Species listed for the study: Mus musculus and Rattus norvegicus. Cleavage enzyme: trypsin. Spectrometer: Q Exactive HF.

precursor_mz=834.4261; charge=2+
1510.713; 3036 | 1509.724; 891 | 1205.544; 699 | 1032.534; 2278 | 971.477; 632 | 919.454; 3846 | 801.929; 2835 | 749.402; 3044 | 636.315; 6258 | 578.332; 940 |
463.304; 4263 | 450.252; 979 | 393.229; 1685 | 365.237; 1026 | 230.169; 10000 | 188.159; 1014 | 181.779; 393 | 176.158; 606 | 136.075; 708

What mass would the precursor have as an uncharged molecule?
Computed: 1666.838 Da. Method: (m/z − 1.00728) × 2.

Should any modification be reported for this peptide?
Yes; a TMT 6/10/11-plex tag on the N-terminus and a TMT 6/10/11-plex tag on K11.

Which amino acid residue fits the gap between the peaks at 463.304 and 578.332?
That is a gap of 115.028, so it matches aspartate (D) (residue mass 115.027).

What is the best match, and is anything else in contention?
{"[TMT6plex]-YGADIPEDDSK[TMT6plex]": "near certain"}

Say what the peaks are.
immonium Y	136.075
whole tag	230.169
a1	365.237
b1	393.229
b2	450.252
y2	463.304
y3	578.332
b4	636.315
b5	749.402
y6	919.454
y7	1032.534
b9	1205.544

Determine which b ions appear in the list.
b1, b2, b4, b5 and b9.

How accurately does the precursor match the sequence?
The calculated value is m/z 834.4301, and the resulting error is -4.8 ppm.

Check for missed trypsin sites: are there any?
There are none.

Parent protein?
Interferon-induced GTP-binding protein Mx1 (Mx1, P18588, Rattus norvegicus), residues 351 to 361.